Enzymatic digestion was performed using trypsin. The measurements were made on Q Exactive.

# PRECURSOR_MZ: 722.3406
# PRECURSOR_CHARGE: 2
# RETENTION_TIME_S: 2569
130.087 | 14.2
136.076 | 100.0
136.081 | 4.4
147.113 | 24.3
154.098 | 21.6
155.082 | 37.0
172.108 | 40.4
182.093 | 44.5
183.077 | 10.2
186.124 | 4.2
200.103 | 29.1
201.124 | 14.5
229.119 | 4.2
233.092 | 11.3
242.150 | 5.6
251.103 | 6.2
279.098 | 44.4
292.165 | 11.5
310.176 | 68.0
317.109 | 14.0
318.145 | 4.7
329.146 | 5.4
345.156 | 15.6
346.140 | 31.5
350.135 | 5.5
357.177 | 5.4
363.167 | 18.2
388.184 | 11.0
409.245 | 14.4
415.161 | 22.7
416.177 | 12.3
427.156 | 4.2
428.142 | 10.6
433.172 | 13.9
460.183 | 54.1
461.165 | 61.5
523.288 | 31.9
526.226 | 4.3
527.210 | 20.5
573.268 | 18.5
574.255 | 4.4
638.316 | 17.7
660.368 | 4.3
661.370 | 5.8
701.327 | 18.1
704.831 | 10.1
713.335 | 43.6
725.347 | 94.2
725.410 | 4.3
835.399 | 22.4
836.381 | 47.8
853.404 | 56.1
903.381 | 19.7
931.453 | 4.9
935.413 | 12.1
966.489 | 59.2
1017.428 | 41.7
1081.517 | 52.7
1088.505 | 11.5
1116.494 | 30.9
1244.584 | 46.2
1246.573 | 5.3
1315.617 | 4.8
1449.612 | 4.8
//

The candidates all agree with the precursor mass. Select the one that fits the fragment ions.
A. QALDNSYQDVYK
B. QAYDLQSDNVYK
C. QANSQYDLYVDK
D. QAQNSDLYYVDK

QAYDLQSDNVYK (B). Match counts for b and y ions: 6 for A, 13 for B, 4 for C and 4 for D.

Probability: 99%
Peak annotations: y1 (147.113), y2 (310.176), y3 (409.245), y4 (523.288), y5 (638.316), y6 (725.347), y7 (853.404), y8 (966.489), y9 (1081.517), y10 (1244.584), y11 (1315.617), b2 (200.103), b3 (363.167), y1-NH3 (130.087), y2-H2O (292.165), y7-H2O (835.399), y7-NH3 (836.381), b2-H2O (182.093), b2-NH3 (183.077), b3-H2O (345.156), b3-NH3 (346.140), b4-H2O (460.183), b4-NH3 (461.165), b5-H2O (573.268), b5-NH3 (574.255), b6-H2O (701.327), b8-H2O (903.381), b9-H2O (1017.428), b10-H2O (1116.494), a2 (172.108), prec-H2O++ (713.335), int. DL-CO (201.124), int. DL (229.119), int. LQ (242.150), int. YD-CO (251.103), int. YD (279.098), int. SDN (317.109), int. DNV (329.146), int. AYD (350.135), int. DLQ (357.177), int. SDNV (416.177), immonium Y (136.076)